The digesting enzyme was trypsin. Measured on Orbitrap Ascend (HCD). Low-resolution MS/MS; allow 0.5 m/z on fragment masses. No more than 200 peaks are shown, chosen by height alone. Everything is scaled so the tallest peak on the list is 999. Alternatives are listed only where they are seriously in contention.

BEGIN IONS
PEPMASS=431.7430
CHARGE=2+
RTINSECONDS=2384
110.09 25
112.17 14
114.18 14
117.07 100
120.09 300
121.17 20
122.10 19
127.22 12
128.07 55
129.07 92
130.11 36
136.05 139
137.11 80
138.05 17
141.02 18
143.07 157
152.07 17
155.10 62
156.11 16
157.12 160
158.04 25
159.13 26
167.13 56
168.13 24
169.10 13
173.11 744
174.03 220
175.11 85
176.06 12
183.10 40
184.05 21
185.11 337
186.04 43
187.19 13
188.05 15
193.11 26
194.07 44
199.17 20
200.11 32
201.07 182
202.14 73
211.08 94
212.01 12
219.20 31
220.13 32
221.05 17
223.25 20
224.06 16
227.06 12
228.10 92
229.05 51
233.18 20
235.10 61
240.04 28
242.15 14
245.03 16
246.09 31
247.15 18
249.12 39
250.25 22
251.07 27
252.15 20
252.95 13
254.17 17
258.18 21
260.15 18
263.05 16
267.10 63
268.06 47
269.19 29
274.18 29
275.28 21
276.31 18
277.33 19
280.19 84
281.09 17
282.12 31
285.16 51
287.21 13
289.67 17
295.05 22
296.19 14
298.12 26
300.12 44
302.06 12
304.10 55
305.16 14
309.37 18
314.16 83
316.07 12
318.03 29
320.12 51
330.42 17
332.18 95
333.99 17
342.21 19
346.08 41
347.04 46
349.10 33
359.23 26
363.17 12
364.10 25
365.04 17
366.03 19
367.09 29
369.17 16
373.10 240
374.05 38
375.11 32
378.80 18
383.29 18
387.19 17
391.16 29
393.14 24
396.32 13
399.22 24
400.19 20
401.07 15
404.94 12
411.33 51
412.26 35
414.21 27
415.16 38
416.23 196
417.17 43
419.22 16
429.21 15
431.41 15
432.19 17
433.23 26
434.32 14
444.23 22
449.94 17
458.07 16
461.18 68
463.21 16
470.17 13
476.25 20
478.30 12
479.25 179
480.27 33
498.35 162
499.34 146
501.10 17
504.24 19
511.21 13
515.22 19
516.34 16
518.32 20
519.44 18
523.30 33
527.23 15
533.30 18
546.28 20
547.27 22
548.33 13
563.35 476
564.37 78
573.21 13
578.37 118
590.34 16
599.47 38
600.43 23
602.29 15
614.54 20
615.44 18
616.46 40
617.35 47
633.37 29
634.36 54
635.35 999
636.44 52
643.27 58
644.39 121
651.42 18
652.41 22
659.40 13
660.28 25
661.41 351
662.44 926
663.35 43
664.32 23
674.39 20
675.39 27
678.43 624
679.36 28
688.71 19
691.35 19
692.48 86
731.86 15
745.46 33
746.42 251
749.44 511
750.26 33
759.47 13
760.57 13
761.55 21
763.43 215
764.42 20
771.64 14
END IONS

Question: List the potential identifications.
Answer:
- VQGVFFR[Label:13C(6)15N(4)] 0.98

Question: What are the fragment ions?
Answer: 185.11 y1 +R[Label:13C(6)15N(4)] | 332.18 y2 +F | 479.25 y3 +F | 578.37 y4 +V | 635.35 y5 +G | 763.43 y6 +Q | 228.10 b2 +VQ | 285.16 b3 +G | 678.43 b6 +VFF | 167.13 y1-H2O | 314.16 y2-H2O | 746.42 y6-NH3 | 211.08 b2-NH3 | 267.10 b3-H2O | 200.11 a2 | 120.09 F immonium | 480.27 y3+i | 636.44 y5+i | 679.36 b6+i | 764.42 y6+i

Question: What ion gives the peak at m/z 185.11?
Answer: m/z 185.11 = y1; the last residue (R), charge 1+.